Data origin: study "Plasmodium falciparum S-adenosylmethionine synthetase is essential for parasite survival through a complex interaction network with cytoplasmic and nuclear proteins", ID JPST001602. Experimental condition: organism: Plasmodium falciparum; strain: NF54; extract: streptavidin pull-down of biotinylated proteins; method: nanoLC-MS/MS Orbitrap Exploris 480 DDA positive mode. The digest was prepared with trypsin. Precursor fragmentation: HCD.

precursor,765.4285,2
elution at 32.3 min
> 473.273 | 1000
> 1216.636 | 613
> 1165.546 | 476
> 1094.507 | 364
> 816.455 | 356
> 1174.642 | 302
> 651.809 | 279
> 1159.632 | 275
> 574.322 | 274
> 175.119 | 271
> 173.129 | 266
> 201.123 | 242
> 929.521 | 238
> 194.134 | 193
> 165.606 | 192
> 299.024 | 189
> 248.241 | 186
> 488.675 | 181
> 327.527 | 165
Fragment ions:
473.273,y4
574.322,y5 +T
816.455,y7 +EI
929.521,y8 +L
1159.632,y10 +TE
1216.636,y11 +G
201.123,b2 +LS
173.129,a2
Rank 1: LSLGTELEITPQTK
Posterior probability: 0.99
Could also be: none
PTMs: none
Elemental formula: C67H116N16O24
Calculated monoisotopic mass: 1528.8348 Da
Bonds covered: 7 of 13
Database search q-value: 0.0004
Precursor neutral mass: 1528.842 Da